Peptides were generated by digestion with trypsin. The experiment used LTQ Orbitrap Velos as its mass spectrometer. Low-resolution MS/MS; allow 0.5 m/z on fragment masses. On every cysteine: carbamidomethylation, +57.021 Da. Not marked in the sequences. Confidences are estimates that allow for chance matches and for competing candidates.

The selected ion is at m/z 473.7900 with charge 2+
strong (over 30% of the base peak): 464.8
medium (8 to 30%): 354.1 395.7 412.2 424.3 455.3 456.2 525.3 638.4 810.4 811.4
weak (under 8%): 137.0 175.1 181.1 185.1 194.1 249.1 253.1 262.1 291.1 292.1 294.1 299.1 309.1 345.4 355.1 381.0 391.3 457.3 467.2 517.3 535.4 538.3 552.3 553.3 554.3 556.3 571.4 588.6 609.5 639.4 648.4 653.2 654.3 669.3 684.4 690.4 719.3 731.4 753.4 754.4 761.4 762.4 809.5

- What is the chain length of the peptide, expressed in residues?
  Peptide length = 8 residues.

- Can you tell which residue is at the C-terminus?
  Residue: arginine (R).

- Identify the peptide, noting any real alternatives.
  K[Label:13C(6)15N(2)]GDLLLNR[Label:13C(6)15N(4)]
Posterior probability: 0.90

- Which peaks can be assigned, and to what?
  {"185.1": "y1", "291.1": "b3-H2O", "299.1": "y2", "309.1": "b3", "412.2": "y3", "464.8": "precursor-H2O++", "525.3": "y4", "535.4": "b5", "638.4": "y5", "639.4": "y5 isotope", "648.4": "b6", "753.4": "y6", "754.4": "y6 isotope", "810.4": "y7", "811.4": "y7 isotope"}

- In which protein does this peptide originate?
  26S proteasome non-ATPase regulatory subunit 6 (PSMD6, Q15008), residues 372 to 379.